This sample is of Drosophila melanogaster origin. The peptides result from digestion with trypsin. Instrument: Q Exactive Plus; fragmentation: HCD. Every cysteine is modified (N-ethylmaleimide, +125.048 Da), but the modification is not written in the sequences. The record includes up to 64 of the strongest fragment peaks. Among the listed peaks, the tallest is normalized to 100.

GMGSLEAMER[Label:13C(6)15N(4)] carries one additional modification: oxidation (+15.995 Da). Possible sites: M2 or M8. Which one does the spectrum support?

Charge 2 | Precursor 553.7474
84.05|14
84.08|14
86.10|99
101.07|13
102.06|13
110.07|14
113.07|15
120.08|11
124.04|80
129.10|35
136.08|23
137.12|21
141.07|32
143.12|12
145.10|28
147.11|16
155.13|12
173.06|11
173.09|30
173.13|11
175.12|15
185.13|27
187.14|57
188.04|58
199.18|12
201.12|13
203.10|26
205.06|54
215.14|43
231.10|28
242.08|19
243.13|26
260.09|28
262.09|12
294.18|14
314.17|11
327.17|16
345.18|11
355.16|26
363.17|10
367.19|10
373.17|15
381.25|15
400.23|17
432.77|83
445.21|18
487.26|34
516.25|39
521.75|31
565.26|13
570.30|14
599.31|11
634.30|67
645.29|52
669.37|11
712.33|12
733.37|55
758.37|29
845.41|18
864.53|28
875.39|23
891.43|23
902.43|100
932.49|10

With the modification on M2 there is a fit to b2 at 205.06, y5 at 645.29 and y8 at 902.43; with it on M8 there is not. Modification site M2, peptide GM[Oxidation]GSLEAMER[Label:13C(6)15N(4)].

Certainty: 0.99
Peak identities:
immonium E-H2O 84.05
immonium L/I 86.10
immonium E 102.06
b2-CH4SO 141.07
y1 185.13
b2 205.06
b3 262.09
y2 314.17
y3 445.21
y4 516.25
prec-CH4SO++ 521.75
y5 645.29
y6 758.37
y7 845.41
y8 902.43